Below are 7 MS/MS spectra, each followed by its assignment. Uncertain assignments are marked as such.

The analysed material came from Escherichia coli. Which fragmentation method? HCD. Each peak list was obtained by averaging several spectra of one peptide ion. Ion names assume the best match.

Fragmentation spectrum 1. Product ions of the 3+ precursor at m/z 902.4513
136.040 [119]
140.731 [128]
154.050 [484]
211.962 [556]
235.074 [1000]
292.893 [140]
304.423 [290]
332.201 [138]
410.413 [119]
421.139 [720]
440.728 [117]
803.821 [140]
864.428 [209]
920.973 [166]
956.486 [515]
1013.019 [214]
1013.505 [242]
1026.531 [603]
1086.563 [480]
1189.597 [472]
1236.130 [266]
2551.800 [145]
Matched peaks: 1026.531 y10; 1189.597 y11; 864.428 y17++; 920.973 y18++; 956.486 y19++; 1013.019 y20++; 1086.563 y21++; 1236.130 y24++; 235.074 b2; 421.139 b4; 332.201 int FIA; 1013.505 y20++ 13C
Plausible peptides:
1. SM(+15.99)ADIFIAIGTSGHVYPAAGFVHEAK | 90%
Molecular formula: C123H185N31O36S
Theoretical neutral mass: 2704.3319 Da
Matched intensity: 69%
Species: Escherichia coli

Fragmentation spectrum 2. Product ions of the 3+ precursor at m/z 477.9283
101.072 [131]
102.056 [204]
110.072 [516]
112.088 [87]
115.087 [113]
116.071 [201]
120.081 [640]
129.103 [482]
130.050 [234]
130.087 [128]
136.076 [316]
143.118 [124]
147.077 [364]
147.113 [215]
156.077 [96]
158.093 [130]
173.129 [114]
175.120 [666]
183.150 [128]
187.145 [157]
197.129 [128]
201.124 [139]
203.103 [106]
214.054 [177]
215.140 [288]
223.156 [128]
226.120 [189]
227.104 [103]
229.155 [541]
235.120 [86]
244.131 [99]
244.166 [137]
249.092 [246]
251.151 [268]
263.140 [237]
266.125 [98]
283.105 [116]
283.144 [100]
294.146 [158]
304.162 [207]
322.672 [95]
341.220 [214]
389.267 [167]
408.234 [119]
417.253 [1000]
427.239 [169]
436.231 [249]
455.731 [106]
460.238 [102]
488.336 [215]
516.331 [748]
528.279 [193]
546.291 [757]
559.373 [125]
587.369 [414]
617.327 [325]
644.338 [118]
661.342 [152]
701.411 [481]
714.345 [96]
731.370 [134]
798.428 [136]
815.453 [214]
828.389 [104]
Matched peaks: 175.120 y1; 304.162 y2; 546.291 y4; 617.327 y5; 731.370 y6; 516.331 b4; 587.369 b5; 701.411 b6; 815.453 b7; 408.234 b7++; 158.093 y1-NH3; 528.279 y4-H2O; 714.345 y6-NH3; 828.389 y7-NH3; 798.428 b7-NH3; 389.267 a3; 488.336 a4; 559.373 a5; 102.056 imm. E; 112.088 imm. R-NH3; 120.081 imm. F
Plausible peptides:
1. RFIVANNAELER | 99%
Molecular formula: C62H102N20O19
Theoretical neutral mass: 1430.7630 Da
Matched intensity: 41%

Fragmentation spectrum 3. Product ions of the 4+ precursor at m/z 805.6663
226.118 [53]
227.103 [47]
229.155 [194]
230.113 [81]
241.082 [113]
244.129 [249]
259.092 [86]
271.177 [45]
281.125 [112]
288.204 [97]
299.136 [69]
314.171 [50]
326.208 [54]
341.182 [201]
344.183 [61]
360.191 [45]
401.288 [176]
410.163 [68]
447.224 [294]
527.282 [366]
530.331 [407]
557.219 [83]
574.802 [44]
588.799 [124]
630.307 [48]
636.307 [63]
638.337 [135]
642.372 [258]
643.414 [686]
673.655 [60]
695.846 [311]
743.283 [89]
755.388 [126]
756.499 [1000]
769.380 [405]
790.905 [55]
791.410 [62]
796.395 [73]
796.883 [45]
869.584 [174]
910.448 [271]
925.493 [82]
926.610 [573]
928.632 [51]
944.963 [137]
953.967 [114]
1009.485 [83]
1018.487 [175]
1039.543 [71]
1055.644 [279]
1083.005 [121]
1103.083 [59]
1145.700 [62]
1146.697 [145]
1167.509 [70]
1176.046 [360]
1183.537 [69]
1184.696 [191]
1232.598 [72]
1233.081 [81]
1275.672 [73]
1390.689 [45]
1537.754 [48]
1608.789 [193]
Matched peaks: 288.204 y2; 401.288 y3; 530.331 y4; 643.414 y5; 756.499 y6; 869.584 y7; 926.610 y8; 1055.644 y9; 1184.696 y10; 642.372 b5; 925.493 b8; 1039.543 b10; 588.799 b11++; 1275.672 b12; 638.337 b12++; 1390.689 b13; 695.846 b13++; 1537.754 b14; 769.380 b14++; 1608.789 b15; 910.448 b17++; 953.967 b18++; 636.307 b18+++; 1018.487 b19++; 1083.005 b20++; 1176.046 b22++; 1232.598 b23++; 271.177 y2-NH3; 796.395 b15-NH3++; 944.963 b18-H2O++; 1009.485 b19-H2O++; 241.082 int EE-H2O; 259.092 int EE; 281.125 int PNS-H2O; 299.136 int PNS; 557.219 int PNSEE; 1233.081 b23++ 13C
Plausible peptides:
1. RWVSLPGEGGHVDFAPNSEEEGIILEILR | 99%
Molecular formula: C144H223N39O45
Theoretical neutral mass: 3218.6360 Da
Matched intensity: 73%

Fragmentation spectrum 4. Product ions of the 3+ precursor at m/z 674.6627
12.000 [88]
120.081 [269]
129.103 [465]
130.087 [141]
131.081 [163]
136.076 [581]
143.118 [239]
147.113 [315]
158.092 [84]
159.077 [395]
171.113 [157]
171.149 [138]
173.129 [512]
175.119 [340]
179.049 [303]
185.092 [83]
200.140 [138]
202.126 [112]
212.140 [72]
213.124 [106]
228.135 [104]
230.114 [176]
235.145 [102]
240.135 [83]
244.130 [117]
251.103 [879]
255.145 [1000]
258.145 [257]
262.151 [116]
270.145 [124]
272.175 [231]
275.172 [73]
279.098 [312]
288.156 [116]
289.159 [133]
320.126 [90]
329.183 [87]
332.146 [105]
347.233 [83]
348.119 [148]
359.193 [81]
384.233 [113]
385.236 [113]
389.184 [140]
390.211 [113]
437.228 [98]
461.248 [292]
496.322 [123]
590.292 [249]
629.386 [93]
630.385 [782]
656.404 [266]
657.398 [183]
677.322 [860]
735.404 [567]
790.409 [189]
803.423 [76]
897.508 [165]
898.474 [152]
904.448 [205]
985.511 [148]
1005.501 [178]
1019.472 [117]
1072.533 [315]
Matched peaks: 175.119 y1; 262.151 y2; 390.211 y3; 461.248 y4; 590.292 y5; 677.322 y6; 790.409 y7; 904.448 y8; 1005.501 y9; 159.077 b2; 258.145 b3; 359.193 b4; 158.092 y1-NH3; 240.135 b3-H2O; 131.081 a2; 329.183 int TNL
Plausible peptides:
1. SAVTNLN(+0.98)NTTTNLSEAQSR | 35%
2. SAVTNLNN(+0.98)TTTNLSEAQSR | 35%
3. SAVTN(+0.98)LNNTTTNLSEAQSR | 30%
These differ only in where the modification sits.
Species: Escherichia coli

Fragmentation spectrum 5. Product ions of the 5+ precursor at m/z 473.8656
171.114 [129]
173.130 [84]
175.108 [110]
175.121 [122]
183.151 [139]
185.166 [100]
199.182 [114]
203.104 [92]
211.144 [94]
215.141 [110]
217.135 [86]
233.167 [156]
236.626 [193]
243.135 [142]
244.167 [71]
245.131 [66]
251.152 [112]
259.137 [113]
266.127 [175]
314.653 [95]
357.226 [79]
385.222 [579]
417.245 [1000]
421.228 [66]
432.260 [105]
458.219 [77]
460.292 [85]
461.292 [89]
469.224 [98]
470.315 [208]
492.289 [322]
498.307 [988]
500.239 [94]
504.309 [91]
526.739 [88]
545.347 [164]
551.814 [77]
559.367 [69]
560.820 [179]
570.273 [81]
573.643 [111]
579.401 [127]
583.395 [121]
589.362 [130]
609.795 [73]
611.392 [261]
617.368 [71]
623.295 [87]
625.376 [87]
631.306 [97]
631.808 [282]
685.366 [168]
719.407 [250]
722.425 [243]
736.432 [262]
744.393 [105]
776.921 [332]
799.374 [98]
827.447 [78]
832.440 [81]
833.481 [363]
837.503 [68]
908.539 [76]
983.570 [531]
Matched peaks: 175.121 y1; 432.260 y3; 545.347 y4; 983.570 y8; 492.289 y8++; 560.820 y9++; 719.407 y12++; 776.921 y13++; 827.447 y14++; 385.222 b3; 498.307 b4; 611.392 b5; 551.814 y9-H2O++; 357.226 a3; 470.315 a4; 583.395 a5
Plausible peptides:
1. RVELITTDGFLHPNQVLKER | 99%
Molecular formula: C105H173N31O31
Theoretical neutral mass: 2364.2914 Da
Matched intensity: 40%
Species: Escherichia coli

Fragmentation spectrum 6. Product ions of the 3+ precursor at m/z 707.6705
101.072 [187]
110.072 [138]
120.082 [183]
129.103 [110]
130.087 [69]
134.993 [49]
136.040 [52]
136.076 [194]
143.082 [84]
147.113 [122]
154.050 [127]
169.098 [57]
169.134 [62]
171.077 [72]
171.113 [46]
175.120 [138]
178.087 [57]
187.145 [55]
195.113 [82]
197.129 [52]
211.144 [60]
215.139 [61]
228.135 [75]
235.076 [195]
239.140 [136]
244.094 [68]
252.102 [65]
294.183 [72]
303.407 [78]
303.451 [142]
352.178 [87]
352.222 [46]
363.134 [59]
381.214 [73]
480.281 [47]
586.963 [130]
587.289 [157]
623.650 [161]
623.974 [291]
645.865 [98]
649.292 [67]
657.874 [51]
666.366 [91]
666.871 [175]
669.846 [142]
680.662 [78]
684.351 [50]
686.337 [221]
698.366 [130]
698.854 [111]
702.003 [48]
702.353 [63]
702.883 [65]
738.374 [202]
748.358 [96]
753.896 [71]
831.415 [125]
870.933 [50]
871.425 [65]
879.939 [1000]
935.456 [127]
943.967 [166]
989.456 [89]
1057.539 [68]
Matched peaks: 175.120 y1; 352.178 y6++; 669.846 y11++; 738.374 y12++; 831.415 y13++; 879.939 y14++; 586.963 y14+++; 943.967 y15++; 235.076 b2; 363.134 b3; 870.933 y14-H2O++; 871.425 y14-NH3++; 935.456 y15-NH3++; 171.077 b2-CH4SO; 686.337 precursor-CH4SO+++; 702.003 precursor-NH3+++; 244.094 int GEG; 101.072 imm. Q; 110.072 imm. H; 120.082 imm. F; 587.289 y14+++ 13C
Plausible peptides:
1. SM(+15.99)QPWHFFVIEGEGRER | 90%
Molecular formula: C95H137N27O27S
Theoretical neutral mass: 2119.9898 Da
Matched intensity: 48%
Species: Escherichia coli

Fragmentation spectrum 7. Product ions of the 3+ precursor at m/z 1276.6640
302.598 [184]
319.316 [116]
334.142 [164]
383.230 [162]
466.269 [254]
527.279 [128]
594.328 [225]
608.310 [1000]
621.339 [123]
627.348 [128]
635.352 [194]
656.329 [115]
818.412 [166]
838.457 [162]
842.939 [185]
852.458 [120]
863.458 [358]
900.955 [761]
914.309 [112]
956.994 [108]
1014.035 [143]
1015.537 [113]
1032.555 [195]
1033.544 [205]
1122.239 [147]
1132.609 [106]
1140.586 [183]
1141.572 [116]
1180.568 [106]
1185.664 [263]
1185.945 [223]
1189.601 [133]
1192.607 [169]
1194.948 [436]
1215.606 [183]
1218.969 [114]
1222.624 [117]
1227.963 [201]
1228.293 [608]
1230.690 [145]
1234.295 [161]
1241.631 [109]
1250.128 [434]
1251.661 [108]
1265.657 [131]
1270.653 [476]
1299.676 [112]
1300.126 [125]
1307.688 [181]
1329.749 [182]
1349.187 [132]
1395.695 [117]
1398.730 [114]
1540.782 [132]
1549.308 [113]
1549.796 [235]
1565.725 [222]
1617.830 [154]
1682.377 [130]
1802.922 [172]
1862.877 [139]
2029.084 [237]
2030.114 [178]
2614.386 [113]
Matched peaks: 466.269 y4; 594.328 y5; 818.412 y7; 1032.555 y9; 1230.690 y11; 1329.749 y12; 1802.922 y16; 2029.084 y18; 1215.606 b11; 608.310 b11++; 842.939 b15++; 956.994 b17++; 1192.607 b21++; 1250.128 b22++; 1299.676 b23++; 1349.187 b24++; 1398.730 b25++; 1549.308 b28++; 1617.830 b29++; 1015.537 y9-NH3; 656.329 b12-NH3++; 1241.631 b22-NH3++; 1540.782 b28-NH3++; 1270.653 precursor-H2O+++; 1033.544 y9 13C; 1549.796 b28++ 13C; 2030.114 y18 13C
Plausible peptides:
1. RRTEITANSADINLEDLITQEDVVVTLSHQGYVK | 90%
Molecular formula: C164H271N47O58
Theoretical neutral mass: 3826.9701 Da
Matched intensity: 45%
Species: Escherichia coli